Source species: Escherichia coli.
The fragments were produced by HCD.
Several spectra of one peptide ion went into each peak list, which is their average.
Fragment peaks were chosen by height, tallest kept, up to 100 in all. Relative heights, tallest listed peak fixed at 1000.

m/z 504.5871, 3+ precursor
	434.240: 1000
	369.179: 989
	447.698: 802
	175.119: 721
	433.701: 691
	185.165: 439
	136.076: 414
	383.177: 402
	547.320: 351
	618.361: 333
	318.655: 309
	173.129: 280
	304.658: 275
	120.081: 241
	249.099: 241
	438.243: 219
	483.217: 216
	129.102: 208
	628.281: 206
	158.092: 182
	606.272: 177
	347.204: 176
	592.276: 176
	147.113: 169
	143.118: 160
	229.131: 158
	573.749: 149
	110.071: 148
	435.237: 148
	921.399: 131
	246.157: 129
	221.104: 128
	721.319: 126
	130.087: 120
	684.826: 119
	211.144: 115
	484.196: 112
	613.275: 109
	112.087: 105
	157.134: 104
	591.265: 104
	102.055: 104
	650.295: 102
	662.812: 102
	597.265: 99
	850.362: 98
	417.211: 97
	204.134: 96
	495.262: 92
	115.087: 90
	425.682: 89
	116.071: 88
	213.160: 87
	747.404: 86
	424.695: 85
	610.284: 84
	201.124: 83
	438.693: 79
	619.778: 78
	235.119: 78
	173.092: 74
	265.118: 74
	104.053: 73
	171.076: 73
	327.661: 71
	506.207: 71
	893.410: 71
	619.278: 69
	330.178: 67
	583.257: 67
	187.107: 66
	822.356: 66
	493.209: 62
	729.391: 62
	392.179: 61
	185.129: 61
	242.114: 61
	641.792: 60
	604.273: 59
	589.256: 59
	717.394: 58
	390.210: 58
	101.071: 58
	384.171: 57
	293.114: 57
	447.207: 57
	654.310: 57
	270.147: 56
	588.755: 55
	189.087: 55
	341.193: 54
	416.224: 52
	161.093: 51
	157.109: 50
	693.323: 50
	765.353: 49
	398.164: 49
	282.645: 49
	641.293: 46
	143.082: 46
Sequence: VIGITNEEAISTAR + a potassium ion in place of a proton (+37.956 Da) (site open) (99%)
Source protein: Cysteine synthase A (cysK, P0ABK5) | Organism: Escherichia coli
Peak annotations:
imm. E	102.055
imm. R-NH3	112.087
y1-H2O	157.109
y1-NH3	158.092
y1	175.119
a2	185.165
b2	213.160
y2-NH3	229.131
y2	246.157
y3-NH3	330.178
y3	347.204
y4-H2O	416.224
y4-NH3	417.211
y4	434.240
y4 13C	435.237
y9-NH3(2+)	506.207
y5	547.320
y11-NH3(2+)	613.275
y6	618.361
y12-H2O(2+)	641.293
y12-NH3(2+)	641.792
y12(2+)	650.295
y7-H2O	729.391
y7	747.404
b7	765.353